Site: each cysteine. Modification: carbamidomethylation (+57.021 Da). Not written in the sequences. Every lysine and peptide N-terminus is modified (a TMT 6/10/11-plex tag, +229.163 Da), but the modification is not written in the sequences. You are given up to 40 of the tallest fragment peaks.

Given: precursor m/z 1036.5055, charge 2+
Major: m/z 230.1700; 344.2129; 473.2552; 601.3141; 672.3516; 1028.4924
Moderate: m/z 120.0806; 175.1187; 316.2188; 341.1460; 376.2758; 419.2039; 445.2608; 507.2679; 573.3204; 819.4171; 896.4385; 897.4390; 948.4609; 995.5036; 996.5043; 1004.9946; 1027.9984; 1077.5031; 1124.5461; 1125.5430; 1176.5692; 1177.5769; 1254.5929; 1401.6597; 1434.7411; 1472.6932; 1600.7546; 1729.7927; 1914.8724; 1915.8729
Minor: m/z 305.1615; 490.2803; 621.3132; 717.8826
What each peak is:
120.0806,immonium F
175.1187,y1+
230.1700,intact tag
305.1615,y2-NH3+
316.2188,a1+
344.2129,b1+
419.2039,y3-NH3+
445.2608,a2+
473.2552,b2+
507.2679,y4+
573.3204,a3+
601.3141,b3+
621.3132,y5+
672.3516,b4+
819.4171,b5+
896.4385,y7+
948.4609,b6+
995.5036,y8+
996.5043,y8+ isotope
1027.9984,precursor-NH3++
1077.5031,b7+
1124.5461,y9+
1176.5692,b8+
1177.5769,b8+ isotope
Best candidate: NEQAFEEVFQNANFR
Assignment confidence: very strong
Alternative assignments: none
Precursor neutral mass: 2070.996 Da; Residues whose order the peaks leave open: F9-Q10, A12-F14

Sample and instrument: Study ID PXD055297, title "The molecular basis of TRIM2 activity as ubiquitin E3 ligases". The study's record names Homo sapiens and Mus musculus. The sample: method: TMT isobaric labelling, high pH reversed-phase fractionation, nanoLC-MS/MS DDA; fraction: fraction 10. Peptides were produced with trypsin as the protease. The technique used to fragment the peptides was HCD.